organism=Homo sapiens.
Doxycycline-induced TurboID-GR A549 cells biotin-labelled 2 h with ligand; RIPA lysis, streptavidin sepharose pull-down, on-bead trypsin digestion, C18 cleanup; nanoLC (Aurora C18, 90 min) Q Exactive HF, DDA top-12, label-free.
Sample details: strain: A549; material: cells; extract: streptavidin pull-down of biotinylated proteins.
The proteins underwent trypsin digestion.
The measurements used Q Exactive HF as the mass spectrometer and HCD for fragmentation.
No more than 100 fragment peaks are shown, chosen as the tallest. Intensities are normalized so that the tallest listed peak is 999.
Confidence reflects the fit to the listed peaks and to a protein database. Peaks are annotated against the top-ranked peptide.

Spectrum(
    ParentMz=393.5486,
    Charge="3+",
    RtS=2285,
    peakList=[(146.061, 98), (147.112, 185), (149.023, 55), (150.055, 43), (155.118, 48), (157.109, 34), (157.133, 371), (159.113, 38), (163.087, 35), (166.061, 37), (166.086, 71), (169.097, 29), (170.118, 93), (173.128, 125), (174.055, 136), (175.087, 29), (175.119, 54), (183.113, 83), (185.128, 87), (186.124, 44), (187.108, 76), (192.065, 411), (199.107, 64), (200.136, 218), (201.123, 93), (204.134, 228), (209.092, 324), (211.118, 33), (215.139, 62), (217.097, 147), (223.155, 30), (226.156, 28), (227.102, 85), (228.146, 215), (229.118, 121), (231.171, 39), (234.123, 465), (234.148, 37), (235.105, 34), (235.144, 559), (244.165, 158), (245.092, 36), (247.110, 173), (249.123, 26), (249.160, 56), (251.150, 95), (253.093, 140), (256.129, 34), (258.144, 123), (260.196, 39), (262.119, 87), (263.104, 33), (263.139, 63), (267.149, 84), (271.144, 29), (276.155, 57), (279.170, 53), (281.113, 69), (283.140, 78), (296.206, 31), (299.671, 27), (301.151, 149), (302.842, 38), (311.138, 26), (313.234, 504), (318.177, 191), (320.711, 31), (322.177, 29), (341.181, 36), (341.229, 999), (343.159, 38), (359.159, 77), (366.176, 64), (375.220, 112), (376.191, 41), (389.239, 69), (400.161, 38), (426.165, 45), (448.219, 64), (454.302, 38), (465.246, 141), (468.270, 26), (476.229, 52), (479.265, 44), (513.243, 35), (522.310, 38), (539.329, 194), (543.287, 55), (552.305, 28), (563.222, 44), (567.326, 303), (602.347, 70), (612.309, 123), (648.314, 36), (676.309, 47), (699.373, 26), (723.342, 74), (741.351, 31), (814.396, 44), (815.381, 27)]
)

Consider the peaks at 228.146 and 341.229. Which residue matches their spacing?
The residue mass of leucine or isoleucine (L/I) is 113.084, which matches the gap of 113.083.

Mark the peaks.
| m/z | ion |
|---|---|
| 147.112 | y1 |
| 186.124 | y2-18 |
| 187.108 | y2-17 |
| 204.134 | y2 |
| 211.118 | b2-17 |
| 228.146 | b2 |
| 301.151 | y3-17 |
| 313.234 | a3 |
| 318.177 | y3 |
| 341.229 | b3 |
| 448.219 | y4-17 |
| 465.246 | y4 |
| 539.329 | a5 |
| 567.326 | b5 |
| 612.309 | y5 |
| 723.342 | y6-18 |
| 741.351 | y6 |

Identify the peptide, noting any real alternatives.
RALPEFFNGK
Probability: 0.99